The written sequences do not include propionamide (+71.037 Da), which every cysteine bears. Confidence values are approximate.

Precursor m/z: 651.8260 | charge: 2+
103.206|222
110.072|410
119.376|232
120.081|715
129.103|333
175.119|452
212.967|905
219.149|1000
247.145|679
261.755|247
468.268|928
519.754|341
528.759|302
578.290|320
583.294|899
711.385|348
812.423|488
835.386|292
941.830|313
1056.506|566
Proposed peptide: FVEDTKN[Deamidated]GVHR (confidence 99%)
Molecular formula: C56H87N17O19
Theoretical neutral mass: 1301.6364 Da
Precursor mass error: +0.8 ppm
Fragment annotation:
103.206|222 <?>
110.072|410 <immonium H>
119.376|232 <?>
120.081|715 <immonium F>
129.103|333 <?>
175.119|452 <y1>
212.967|905 <?>
219.149|1000 <a2>
247.145|679 <b2>
261.755|247 <?>
468.268|928 <y4>
519.754|341 <y9-H2O^2>
528.759|302 <y9^2>
578.290|320 <y10^2>
583.294|899 <y5>
711.385|348 <y6>
812.423|488 <y7>
835.386|292 <b7>
941.830|313 <?>
1056.506|566 <y9>

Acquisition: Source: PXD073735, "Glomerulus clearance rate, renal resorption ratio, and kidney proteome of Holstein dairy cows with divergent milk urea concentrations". In terms of species, the sample is from Bos taurus. Digestion: trypsin. Run on Q Exactive HF.